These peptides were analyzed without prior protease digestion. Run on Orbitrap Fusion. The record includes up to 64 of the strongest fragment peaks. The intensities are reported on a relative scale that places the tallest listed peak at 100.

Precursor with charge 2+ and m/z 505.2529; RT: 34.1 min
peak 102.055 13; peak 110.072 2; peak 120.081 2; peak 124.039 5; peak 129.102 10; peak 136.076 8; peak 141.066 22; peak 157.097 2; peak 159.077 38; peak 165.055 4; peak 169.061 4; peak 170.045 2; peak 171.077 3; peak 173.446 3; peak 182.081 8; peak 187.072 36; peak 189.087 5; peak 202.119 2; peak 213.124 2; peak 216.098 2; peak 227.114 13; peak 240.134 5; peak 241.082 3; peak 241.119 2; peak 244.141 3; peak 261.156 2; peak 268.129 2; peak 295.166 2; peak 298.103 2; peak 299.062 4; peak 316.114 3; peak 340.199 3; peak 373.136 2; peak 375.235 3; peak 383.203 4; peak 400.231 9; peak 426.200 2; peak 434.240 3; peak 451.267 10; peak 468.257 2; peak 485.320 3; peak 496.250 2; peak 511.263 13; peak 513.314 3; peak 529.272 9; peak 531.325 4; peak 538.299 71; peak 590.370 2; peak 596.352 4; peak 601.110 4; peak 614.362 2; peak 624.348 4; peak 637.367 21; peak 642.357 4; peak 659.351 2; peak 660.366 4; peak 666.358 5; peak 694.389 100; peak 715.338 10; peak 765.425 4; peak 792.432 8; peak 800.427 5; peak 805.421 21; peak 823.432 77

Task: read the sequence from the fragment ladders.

The precursor at m/z 505.2529, charge 2+, has a neutral mass of 1008.491 Da.

y ions read from the C-terminal end; the starting point is water plus a proton (19.018):
y1 182.081: +163.063 = Y
y2 295.166: +113.085 = L/I
y3 451.267: +156.101 = R
y4 538.299: +87.032 = S
y5 637.367: +99.068 = V
y6 694.389: +57.022 = G
y7 823.432: +129.043 = E
Remaining mass between the last y ion and MH+: 186.07 = a gap consistent with W, or A + D, or E + G

b ladder, read from the N-terminal end, beginning with a proton (1.007):
b? 187.072: +186.065 = a gap consistent with W, or A + D, or E + G
b? 316.114: +129.042 = E
b? 373.136: +57.022 = G
b? 715.338: +342.202 = a gap of unknown composition
Interval from the last b ion to the full peptide (MH+ less H2O): 276.15 = a gap consistent with L/I + Y

The steps fix <186.065>EGVSRLY, where a mass stands for residues that they leave open. I and L are not distinguished.

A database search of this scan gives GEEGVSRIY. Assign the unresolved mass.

GE accounts for the 186.065 gap (calc. 186.064).
Whole peptide: calculated 1008.488 Da, measured 1008.491.

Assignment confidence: confident
Assigned peaks: 182.081 (y1), 295.166 (y2), 451.267 (y3), 538.299 (y4), 637.367 (y5), 694.389 (y6), 823.432 (y7), 187.072 (b2), 316.114 (b3), 373.136 (b4), 715.338 (b7), 434.240 (y3-NH3), 805.421 (y7-H2O), 169.061 (b2-H2O), 298.103 (b3-H2O), 159.077 (a2), 496.250 (parent-H2O^2), 129.102 (GV-CO internal), 157.097 (GV internal), 244.141 (SR internal), 400.231 (GVSR internal), 102.055 (Imm-E), 136.076 (Imm-Y)